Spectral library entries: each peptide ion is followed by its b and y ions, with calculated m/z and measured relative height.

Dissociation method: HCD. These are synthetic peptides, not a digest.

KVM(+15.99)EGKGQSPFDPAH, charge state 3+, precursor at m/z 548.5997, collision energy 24
156.077/58 (y1)
227.114/3 (y2)
228.171/3 (b2)
324.167/56 (y3)
342.161/11 (y6²⁺)
345.186/1 (b6²⁺)
375.206/2 (b3)
385.677/4 (y7²⁺)
437.726/3 (b8²⁺)
439.194/3 (y4)
481.242/9 (b9²⁺)
504.249/4 (b4)
529.769/2 (b10²⁺)
561.270/2 (b5)
570.775/3 (y11²⁺)
586.262/3 (y5)
603.303/3 (b11²⁺)
635.297/3 (y12²⁺)
660.816/100 (b12²⁺)
683.315/21 (y6)
689.365/3 (b6)
708.814/14 (y13²⁺)
744.861/49 (b14²⁺)
758.348/16 (y14²⁺)
770.347/6 (y7)
961.477/2 (b9)

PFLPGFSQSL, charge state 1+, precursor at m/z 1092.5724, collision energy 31
245.128/21 (b2)
358.213/10 (b3)
512.287/4 (b5)
659.355/10 (b6)
735.367/100 (y7)
746.387/3 (b7)
848.451/18 (y8)

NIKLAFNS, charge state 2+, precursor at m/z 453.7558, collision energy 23
106.050/33 (y1)
220.093/34 (y2)
228.134/51 (b2)
356.229/3 (b3)
367.161/10 (y3)
401.235/10 (b7²⁺)
469.313/11 (b4)
540.350/29 (b5)
551.282/6 (y5)
679.377/100 (y6)
687.419/69 (b6)
801.462/20 (b7)

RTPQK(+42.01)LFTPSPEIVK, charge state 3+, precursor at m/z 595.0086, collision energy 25
147.113/3 (y1)
246.181/2 (y2)
258.156/2 (b2)
327.190/60 (b5²⁺)
359.265/1 (y3)
383.732/27 (b6²⁺)
385.226/33 (y7²⁺)
435.750/12 (y8²⁺)
457.266/19 (b7²⁺)
483.267/5 (b4)
507.790/48 (b8²⁺)
585.361/10 (y5)
653.373/33 (b5)
672.393/6 (y6)
766.457/43 (b6)
769.445/100 (y7)
870.493/35 (y8)
913.525/15 (b7)
1014.573/13 (b8)
1017.562/26 (y9)
1130.646/5 (y10)

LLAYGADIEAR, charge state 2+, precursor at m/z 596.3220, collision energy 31
175.119/6 (y1)
227.175/100 (b2)
246.156/18 (y2)
298.213/36 (b3)
375.199/6 (y3)
447.719/7 (y8²⁺)
488.283/22 (y4)
603.310/12 (y5)
674.347/12 (y6)
731.368/71 (y7)
894.432/47 (y8)
965.469/85 (y9)
1078.553/6 (y10)

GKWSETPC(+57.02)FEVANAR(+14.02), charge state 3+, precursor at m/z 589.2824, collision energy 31
186.124/16 (b2)
189.135/20 (y1)
260.172/7 (y2)
272.664/3 (y5²⁺)
372.203/3 (b3)
374.215/29 (y3)
393.693/6 (b7²⁺)
445.252/100 (y4)
539.261/38 (y9²⁺)
544.320/95 (y5)
547.242/3 (b9²⁺)
588.278/10 (b5)
589.785/16 (y10²⁺)
673.363/71 (y6)
689.325/40 (b6)
820.431/61 (y7)
946.409/19 (b8)
980.462/17 (y8)
1077.515/7 (y9)
1093.477/8 (b9)
1222.520/11 (b10)

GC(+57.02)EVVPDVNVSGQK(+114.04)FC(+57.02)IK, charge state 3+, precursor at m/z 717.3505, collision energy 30
147.113/6 (y1)
218.059/34 (b2)
260.197/3 (y2)
347.102/37 (b3)
420.228/8 (y3)
446.170/24 (b4)
541.277/2 (y8²⁺)
545.239/6 (b5)
567.296/10 (y4)
590.811/2 (y9²⁺)
647.832/2 (y10²⁺)
697.366/5 (y11²⁺)
754.880/3 (y12²⁺)
803.406/100 (y13²⁺)
809.434/7 (y5)
852.941/36 (y14²⁺)
902.475/1 (y15²⁺)
937.492/4 (y6)
966.996/2 (y16²⁺)
994.514/16 (y7)
1081.546/44 (y8)
1180.614/10 (y9)
1294.657/14 (y10)
1393.726/2 (y11)
1508.753/2 (y12)
1605.805/6 (y13)

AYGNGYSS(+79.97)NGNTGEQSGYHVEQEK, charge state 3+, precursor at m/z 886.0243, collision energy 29
147.113/13 (y1)
235.108/100 (b2)
276.155/21 (y2)
292.129/33 (b3)
385.196/33 (y6²⁺)
404.214/17 (y3)
406.172/23 (b4)
463.194/30 (b5)
533.257/61 (y4)
538.754/27 (y9²⁺)
602.783/35 (y10²⁺)
626.257/21 (b6)
632.325/42 (y5)
667.305/15 (y11²⁺)
695.815/42 (y12²⁺)
746.339/48 (y13²⁺)
769.384/69 (y6)
831.871/65 (y15²⁺)
888.893/24 (y16²⁺)
932.447/34 (y7)
972.392/23 (y17²⁺)
989.469/59 (y8)
1015.908/25 (y18²⁺)
1076.501/61 (y9)
1125.950/44 (y20²⁺)
1204.559/36 (y10)
1211.483/47 (y22²⁺)
1390.623/38 (y12)

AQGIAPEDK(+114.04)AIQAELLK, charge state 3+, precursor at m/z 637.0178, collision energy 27
147.113/5 (y1)
200.103/32 (b2)
257.124/15 (b3)
260.197/5 (y2)
370.208/5 (b4)
373.281/4 (y3)
407.755/1 (y7²⁺)
441.246/4 (b5)
502.324/3 (y4)
564.343/2 (y9²⁺)
573.361/8 (y5)
621.856/3 (y10²⁺)
686.378/2 (y11²⁺)
701.419/16 (y6)
734.904/100 (y12²⁺)
770.422/53 (y13²⁺)
814.503/12 (y7)
826.965/3 (y14²⁺)
855.475/41 (y15²⁺)
885.540/11 (y8)
1095.543/1 (b10)
1127.678/2 (y9)
1242.705/3 (y10)
1371.748/1 (y11)
1468.801/4 (y12)

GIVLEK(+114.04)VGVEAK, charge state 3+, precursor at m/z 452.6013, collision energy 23
147.113/6 (y1)
171.113/23 (b2)
218.150/10 (y2)
270.181/16 (b3)
347.193/5 (y3)
377.727/3 (b6²⁺)
422.748/8 (y7²⁺)
446.261/6 (y4)
487.269/16 (y8²⁺)
503.282/43 (y5)
512.308/3 (b5)
543.811/51 (y9²⁺)
593.346/100 (y10²⁺)
602.351/20 (y6)
754.446/7 (b6)
844.489/5 (y7)
973.531/10 (y8)

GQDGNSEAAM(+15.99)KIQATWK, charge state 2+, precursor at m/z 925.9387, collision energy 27
147.113/13 (y1)
186.087/18 (b2)
333.192/68 (y2)
434.240/52 (y3)
472.179/8 (b5)
505.277/39 (y4)
633.336/36 (y5)
688.253/10 (b7)
690.353/14 (y12²⁺)
746.420/36 (y6)
747.375/18 (y13²⁺)
759.290/10 (b8)
775.885/100 (y14²⁺)
833.399/58 (y15²⁺)
852.886/9 (b16²⁺)
874.515/16 (y7)
977.363/9 (b10)
1021.550/17 (y8)
1092.587/32 (y9)
1105.458/10 (b11)
1163.624/46 (y10)
1218.542/26 (b12)
1292.667/19 (y11)
1346.600/18 (b13)
1379.699/27 (y12)
1417.638/21 (b14)
1665.790/10 (y15)

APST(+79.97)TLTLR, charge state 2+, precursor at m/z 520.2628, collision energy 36
169.097/49 (b2)
175.119/47 (y1)
251.671/3 (y4²⁺)
256.129/12 (b3)
288.203/14 (y2)
302.195/5 (y5²⁺)
389.251/53 (y3)
484.744/46 (y8²⁺)
502.335/76 (y4)
603.382/100 (y5)
871.428/11 (y7)
968.481/3 (y8)

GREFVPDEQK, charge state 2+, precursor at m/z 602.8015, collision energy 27
147.113/28 (y1)
214.130/4 (b2)
275.171/35 (y2)
343.172/3 (b3)
404.214/27 (y3)
465.719/6 (b8²⁺)
490.241/7 (b4)
519.241/2 (y4)
529.749/4 (b9²⁺)
574.291/2 (y9²⁺)
589.309/100 (b5)
616.294/63 (y5)
686.362/3 (b6)
715.362/4 (y6)
801.389/71 (b7)
862.430/4 (y7)
930.432/74 (b8)
991.473/6 (y8)
1058.490/41 (b9)

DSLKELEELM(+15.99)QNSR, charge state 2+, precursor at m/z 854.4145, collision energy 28
175.119/9 (y1)
203.066/9 (b2)
262.151/11 (y2)
316.150/11 (b3)
376.194/14 (y3)
444.245/19 (b4)
504.252/28 (y4)
573.288/67 (b5)
651.288/38 (y5)
686.372/48 (b6)
696.843/92 (y11²⁺)
753.385/30 (y12²⁺)
764.372/37 (y6)
796.901/52 (y13²⁺)
815.415/30 (b7)
893.415/65 (y7)
944.457/17 (b8)
1022.457/80 (y8)
1057.541/15 (b9)
1135.541/83 (y9)
1204.577/7 (b10)
1264.584/100 (y10)
1332.635/5 (b11)
1392.679/16 (y11)
1446.678/3 (b12)
1533.710/1 (b13)